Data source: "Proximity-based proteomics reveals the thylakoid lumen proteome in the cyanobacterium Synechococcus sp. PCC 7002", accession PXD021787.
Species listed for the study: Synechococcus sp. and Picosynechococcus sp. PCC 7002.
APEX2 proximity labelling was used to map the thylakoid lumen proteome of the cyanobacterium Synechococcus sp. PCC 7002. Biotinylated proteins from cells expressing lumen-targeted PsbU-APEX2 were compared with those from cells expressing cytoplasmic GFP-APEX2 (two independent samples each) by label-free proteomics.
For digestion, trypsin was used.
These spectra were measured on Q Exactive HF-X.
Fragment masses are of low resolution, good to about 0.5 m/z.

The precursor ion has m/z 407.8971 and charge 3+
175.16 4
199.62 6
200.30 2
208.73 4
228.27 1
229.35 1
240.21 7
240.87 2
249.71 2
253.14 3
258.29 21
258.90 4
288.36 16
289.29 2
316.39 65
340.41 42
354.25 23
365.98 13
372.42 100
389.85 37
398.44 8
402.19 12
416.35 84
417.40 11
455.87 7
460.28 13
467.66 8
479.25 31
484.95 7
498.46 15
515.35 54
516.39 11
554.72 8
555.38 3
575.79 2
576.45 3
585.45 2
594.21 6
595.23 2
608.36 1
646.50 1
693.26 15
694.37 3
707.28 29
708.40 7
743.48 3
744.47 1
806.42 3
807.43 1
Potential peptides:
#1 ILHDPMVQLR, probability 0.99
Modifications: none | Molecular formula: C54H92N16O14S | Theoretical neutral mass: 1220.6700 Da | Error: -0.4 ppm | Bond coverage: 8 of 9 | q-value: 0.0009 | Measured neutral mass: 1220.669 Da
Ions assigned:
y1: 175.16
y3++: 208.73
b4++: 240.21
y4++: 258.29
y2: 288.36
b6++: 354.25
y6++: 372.42
parent-H2O+++: 402.19
y3: 416.35
y3 isotope: 417.40
b4: 479.25
y8++: 498.46
y4: 515.35
y4 isotope: 516.39
y9++: 554.72
b5: 576.45
b6: 707.28
b6 isotope: 708.40
y6: 743.48
y6 isotope: 744.47
b7: 806.42
b7 isotope: 807.43